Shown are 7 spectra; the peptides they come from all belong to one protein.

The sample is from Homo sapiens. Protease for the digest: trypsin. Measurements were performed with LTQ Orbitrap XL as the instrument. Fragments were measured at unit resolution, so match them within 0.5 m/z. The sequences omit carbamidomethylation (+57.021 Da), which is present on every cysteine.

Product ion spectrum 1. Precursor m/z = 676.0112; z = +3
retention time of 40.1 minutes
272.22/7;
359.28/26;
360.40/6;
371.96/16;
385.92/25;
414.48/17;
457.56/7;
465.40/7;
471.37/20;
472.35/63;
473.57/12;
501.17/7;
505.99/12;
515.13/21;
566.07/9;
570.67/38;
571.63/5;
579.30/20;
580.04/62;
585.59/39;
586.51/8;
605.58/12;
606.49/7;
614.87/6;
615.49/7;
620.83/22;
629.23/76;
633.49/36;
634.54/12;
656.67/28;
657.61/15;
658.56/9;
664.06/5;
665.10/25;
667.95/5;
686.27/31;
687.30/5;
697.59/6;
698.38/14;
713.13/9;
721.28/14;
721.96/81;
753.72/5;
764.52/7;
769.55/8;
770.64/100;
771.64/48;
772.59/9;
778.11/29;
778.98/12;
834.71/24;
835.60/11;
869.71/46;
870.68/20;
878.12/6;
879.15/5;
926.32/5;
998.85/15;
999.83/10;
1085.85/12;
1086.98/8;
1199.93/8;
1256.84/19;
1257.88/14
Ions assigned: y2+ +PR = 272.22 | y3+ +S = 359.28 | y4+ +L = 472.35 | y5+ +I = 585.59 | y6+ +A = 656.67 | y8+ +VN = 869.71 | y9+ +E = 998.85 | y10+ +S = 1085.85 | y11+ +N = 1199.93 | y13++ +HG = 697.59 | b6+ = 633.49 | b8++ +HG = 414.48 | b9++ +N = 471.37 | b10++ +S = 515.13 | b11++ +E = 579.30 | b13++ +VN = 686.27 | b15++ +AI = 778.11 | b16++ +L = 834.71 | b17++ +S = 878.12 | b6-H2O+ = 615.49 | b10-H2O++ = 505.99 | a6+ = 605.58 | b7++ or y7++ = 385.92 | y12++ or b12++ = 629.23 | y7+ or b7+ = 770.64 | y12+ or b12+ = 1256.84 | y3+ 13C = 360.40 | y5+ 13C = 586.51 | b6+ 13C = 634.54 | y6+ 13C = 657.61 | y8+ 13C = 870.68 | y9+ 13C = 999.83 | y10+ 13C = 1086.98
Peptide call: RSGQGFHGNSEVNAILSPR
Confidence in the match: confident

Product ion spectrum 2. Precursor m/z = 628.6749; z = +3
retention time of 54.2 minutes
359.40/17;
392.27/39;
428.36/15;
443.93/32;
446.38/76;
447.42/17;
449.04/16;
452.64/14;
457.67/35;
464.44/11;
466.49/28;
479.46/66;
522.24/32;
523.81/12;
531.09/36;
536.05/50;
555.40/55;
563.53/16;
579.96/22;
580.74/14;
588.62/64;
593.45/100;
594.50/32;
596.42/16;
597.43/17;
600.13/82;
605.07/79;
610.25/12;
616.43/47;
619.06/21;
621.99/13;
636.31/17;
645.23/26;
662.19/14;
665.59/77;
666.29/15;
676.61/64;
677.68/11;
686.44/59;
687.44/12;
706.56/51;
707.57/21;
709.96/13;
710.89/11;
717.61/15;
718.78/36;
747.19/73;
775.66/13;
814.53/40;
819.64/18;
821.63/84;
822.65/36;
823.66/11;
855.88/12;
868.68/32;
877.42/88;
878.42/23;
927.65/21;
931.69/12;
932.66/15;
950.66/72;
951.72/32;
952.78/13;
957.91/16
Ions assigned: y3+ +GCR = 392.27 | y4+ +Y = 555.40 | y5+ +M = 686.44 | y6+ +Q = 814.53 | y7+ +L = 927.65 | y10++ +PLA = 605.07 | b4+ = 464.44 | b5+ +V = 563.53 | b6+ +L = 676.61 | b8++ +PL = 443.93 | b9++ +A = 479.46 | b10++ +L = 536.05 | b11++ +Q = 600.13 | b12++ +M = 665.59 | b13++ +Y = 747.19 | b14++ +G = 775.66 | b15++ +C = 855.88 | b4-H2O+ = 446.38 | b6+ 13C = 677.68 | y5+ 13C = 687.44
Peptide call: IRGHVLPLALQMYGCR
Confidence in the match: confident

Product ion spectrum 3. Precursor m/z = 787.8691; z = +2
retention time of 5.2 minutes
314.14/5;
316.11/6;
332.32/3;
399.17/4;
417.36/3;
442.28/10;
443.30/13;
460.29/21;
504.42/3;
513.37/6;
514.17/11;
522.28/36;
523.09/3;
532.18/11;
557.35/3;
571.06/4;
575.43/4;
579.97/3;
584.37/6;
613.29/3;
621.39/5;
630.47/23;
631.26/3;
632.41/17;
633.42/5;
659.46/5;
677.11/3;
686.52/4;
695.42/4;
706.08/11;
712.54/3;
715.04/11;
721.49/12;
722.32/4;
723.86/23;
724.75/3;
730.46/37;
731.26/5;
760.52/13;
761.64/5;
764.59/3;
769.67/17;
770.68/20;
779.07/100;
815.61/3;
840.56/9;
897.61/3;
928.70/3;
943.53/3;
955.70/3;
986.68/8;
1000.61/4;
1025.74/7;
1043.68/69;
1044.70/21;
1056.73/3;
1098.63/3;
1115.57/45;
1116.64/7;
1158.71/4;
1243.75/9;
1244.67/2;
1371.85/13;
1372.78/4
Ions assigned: y3+ +KGK = 332.32 | y4+ +Q = 460.29 | y5+ +D = 575.43 | y6+ +G = 632.41 | y7+ +K = 760.52 | y9+ +PE = 986.68 | y10+ +G = 1043.68 | y10++ = 522.28 | y11+ +D = 1158.71 | y11++ = 579.97 | y12++ +T = 630.47 | y14++ +AE = 730.46 | b3+ +DAE = 316.11 | b4+ +T = 417.36 | b5+ +D = 532.18 | b9+ = 943.53 | b10+ +G = 1000.61 | b11+ +D = 1115.57 | b12+ +Q = 1243.75 | b13+ +K = 1371.85 | b14++ +G = 715.04 | y4-NH3+ = 443.30 | y5-H2O+ = 557.35 | y14-H2O++ = 721.49 | b4-H2O+ = 399.17 | b11-NH3+ = 1098.63 | b14-H2O++ = 706.08 | a5+ = 504.42 | parent-H2O++ = 779.07 | y6+ 13C = 633.42 | y7+ 13C = 761.64 | y10+ 13C = 1044.70 | b11+ 13C = 1116.64 | b12+ 13C = 1244.67 | b13+ 13C = 1372.78
Peptide call: DAETDGPEKGDQKGK
Confidence in the match: confident

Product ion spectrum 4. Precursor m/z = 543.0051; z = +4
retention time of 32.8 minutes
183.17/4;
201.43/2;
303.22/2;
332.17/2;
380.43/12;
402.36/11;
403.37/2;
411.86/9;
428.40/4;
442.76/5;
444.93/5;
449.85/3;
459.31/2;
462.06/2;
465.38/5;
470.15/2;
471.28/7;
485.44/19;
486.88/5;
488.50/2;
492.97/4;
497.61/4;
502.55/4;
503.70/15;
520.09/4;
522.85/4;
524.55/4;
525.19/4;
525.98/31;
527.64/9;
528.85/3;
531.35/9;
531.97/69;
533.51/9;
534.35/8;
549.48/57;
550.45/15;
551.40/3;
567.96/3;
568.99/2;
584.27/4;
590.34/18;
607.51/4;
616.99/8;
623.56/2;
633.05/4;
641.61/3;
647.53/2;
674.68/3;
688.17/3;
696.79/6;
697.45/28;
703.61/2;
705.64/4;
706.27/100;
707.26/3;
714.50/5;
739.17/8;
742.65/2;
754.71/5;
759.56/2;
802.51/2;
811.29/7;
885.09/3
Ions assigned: y2+ +QR = 303.22 | y3+ +V = 402.36 | y4+ +M(ox) = 549.48 | y6+ +PI = 759.56 | y6++ = 380.43 | b13++ = 706.27 | y4-H2O+ = 531.35 | b4-H2O+ = 470.15 | b8-H2O++ = 411.86 | y3+ 13C = 403.37 | y4+ 13C = 550.45
Peptide call: ETAWGASHHSMSQPIM(ox)VQR
Confidence in the match: fairly confident

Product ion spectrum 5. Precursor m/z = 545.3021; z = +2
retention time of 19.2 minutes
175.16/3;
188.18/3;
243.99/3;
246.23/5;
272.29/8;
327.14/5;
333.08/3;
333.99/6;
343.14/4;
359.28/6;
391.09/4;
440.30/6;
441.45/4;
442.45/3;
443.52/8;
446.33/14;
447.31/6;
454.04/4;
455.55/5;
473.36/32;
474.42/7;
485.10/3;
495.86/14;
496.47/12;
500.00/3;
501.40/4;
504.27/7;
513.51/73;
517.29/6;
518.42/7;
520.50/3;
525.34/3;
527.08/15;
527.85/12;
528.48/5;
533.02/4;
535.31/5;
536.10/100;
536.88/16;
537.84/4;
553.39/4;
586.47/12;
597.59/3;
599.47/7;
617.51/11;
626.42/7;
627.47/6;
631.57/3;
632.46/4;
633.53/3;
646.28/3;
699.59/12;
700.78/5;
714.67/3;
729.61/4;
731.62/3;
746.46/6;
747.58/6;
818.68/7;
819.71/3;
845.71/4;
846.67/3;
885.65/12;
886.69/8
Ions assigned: y4+ = 473.36 | y5+ +L = 586.47 | y6+ +L = 699.59 | y8+ +GE = 885.65 | y8++ = 443.52 | b5+ = 504.27 | b6+ +L = 617.51 | y3-NH3+ = 359.28 | parent-H2O++ = 536.10 | y4+ 13C = 474.42 | y6+ 13C = 700.78 | y8+ 13C = 886.69
Peptide call: GM(ox)GELLPTKK
Confidence in the match: confident

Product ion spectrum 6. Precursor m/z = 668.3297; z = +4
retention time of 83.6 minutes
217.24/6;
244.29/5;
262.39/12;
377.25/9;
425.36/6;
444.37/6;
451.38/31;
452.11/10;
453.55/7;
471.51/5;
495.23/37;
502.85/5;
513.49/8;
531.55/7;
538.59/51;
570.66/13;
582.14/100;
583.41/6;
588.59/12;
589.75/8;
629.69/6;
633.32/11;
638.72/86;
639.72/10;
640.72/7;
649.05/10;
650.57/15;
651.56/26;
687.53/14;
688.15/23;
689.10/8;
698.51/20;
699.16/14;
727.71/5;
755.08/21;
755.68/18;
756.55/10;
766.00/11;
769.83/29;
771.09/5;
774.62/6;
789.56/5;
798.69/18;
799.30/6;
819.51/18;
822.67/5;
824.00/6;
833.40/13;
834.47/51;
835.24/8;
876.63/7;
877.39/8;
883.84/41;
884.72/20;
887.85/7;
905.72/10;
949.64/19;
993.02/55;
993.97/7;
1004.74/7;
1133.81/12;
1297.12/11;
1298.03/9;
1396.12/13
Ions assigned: y2+ +SR = 262.39 | y3+ +D = 377.25 | y8++ = 451.38 | y9++ +S = 495.23 | y10++ +S = 538.59 | y11++ +S = 582.14 | y12++ +L = 638.72 | y13++ +V = 688.15 | y14++ +Y = 769.83 | y16++ +VE = 883.84 | y17+++ +M = 633.32 | y22+++ = 771.09 | b2+ +SE = 217.24 | b6+ = 531.55 | b7+ +G = 588.59 | b8+ +V = 687.53 | b9+ +S = 774.62 | b10+ +M = 905.72 | b11+ +V = 1004.74 | b12+ +E = 1133.81 | b13++ +Y = 649.05 | b14++ +V = 698.51 | b15++ +L = 755.08 | b16++ +S = 798.69 | y2-H2O+ = 244.29 | b16-H2O++ = 789.56 | b18-H2O++ = 876.63
Peptide call: SESGGLGVSMVEYVLSSSPADKLDSR
Confidence in the match: confident

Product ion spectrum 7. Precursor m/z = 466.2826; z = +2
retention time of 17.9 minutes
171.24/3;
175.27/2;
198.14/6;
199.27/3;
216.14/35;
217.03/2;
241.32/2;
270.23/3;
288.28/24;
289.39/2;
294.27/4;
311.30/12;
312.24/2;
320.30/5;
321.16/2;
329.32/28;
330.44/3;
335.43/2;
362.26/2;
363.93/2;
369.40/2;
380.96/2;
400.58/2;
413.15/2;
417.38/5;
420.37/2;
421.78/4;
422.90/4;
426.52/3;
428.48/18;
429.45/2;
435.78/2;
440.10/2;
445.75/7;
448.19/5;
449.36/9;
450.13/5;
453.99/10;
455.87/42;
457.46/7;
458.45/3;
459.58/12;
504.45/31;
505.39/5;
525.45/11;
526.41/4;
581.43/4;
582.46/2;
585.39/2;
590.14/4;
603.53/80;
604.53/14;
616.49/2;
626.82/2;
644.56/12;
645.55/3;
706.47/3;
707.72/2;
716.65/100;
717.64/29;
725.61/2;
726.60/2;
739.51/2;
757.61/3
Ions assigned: y1+ +R = 175.27 | y2+ +I = 288.28 | y3+ +E = 417.38 | y4+ +S = 504.45 | y5+ +V = 603.53 | y6+ +I = 716.65 | y7++ +K = 422.90 | b2+ +SK = 216.14 | b3+ +I = 329.32 | b4+ +V = 428.48 | b6+ +SE = 644.56 | b7+ +I = 757.61 | b3-H2O+ = 311.30 | parent-H2O++ = 457.46 | b4+ 13C = 429.45 | y4+ 13C = 505.39 | y5+ 13C = 604.53 | b6+ 13C = 645.55 | y6+ 13C = 717.64
Peptide call: SKIVSEIR
Confidence in the match: confident

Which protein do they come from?
Pumilio homolog 2 (PUM2, Q8TB72).

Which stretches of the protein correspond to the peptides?
GMGELLPTKK (14-23), ETAWGASHHSMSQPIMVQR (47-65), RSGQGFHGNSEVNAILSPR (66-84), SESGGLGVSMVEYVLSSSPADKLDSR (85-110), DAETDGPEKGDQKGK (120-134), IRGHVLPLALQMYGCR (799-814), SKIVSEIR (939-946).

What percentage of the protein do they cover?
11% of the protein: 113 of 1066 residues.